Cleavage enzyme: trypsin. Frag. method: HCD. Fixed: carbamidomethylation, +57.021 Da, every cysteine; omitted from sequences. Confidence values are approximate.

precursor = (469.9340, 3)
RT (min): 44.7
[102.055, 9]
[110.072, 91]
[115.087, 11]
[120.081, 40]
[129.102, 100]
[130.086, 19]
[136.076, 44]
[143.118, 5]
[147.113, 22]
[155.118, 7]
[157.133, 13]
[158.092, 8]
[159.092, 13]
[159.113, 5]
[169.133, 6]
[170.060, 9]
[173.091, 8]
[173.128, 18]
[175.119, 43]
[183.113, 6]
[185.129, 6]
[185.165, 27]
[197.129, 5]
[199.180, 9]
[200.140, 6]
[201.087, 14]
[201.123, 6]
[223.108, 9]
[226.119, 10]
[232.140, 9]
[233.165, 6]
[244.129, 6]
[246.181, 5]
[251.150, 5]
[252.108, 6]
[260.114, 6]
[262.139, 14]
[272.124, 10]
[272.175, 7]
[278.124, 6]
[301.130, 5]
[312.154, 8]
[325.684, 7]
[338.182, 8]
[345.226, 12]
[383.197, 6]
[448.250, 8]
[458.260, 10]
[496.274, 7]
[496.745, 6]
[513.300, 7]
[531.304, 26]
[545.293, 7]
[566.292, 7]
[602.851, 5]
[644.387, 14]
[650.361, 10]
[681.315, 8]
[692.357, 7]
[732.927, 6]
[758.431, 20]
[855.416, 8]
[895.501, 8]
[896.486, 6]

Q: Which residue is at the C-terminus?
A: Arginine (R).

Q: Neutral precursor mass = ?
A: With 1.00728 as the proton mass, (m/z − 1.00728) × 3 = 1406.780 Da.

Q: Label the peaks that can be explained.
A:
175.119: y1
232.140: y2
345.226: y3
531.304: y4
644.387: y5
758.431: y6
448.250: y7++
200.140: b2
513.300: b5
650.361: b6
325.684: b6++
158.092: y1-NH3
183.113: b2-NH3
312.154: b3-NH3
496.274: b5-NH3
272.124: int AEA
102.055: imm(E)
110.072: imm(H)
159.092: imm(W)

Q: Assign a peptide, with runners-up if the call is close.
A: KAEALHNIWLGR
ID confidence: firm
Lower-ranked matches: -

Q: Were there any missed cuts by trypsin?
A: The chain stayed uncut after K1, which makes 1.

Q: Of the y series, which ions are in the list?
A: y1, y2, y3, y4, y5, y6 and y7.

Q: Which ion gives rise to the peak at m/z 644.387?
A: Identity of m/z 644.387: y5 - the last 5 residues (IWLGR), charge 1+.

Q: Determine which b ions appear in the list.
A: b2, b5 and b6.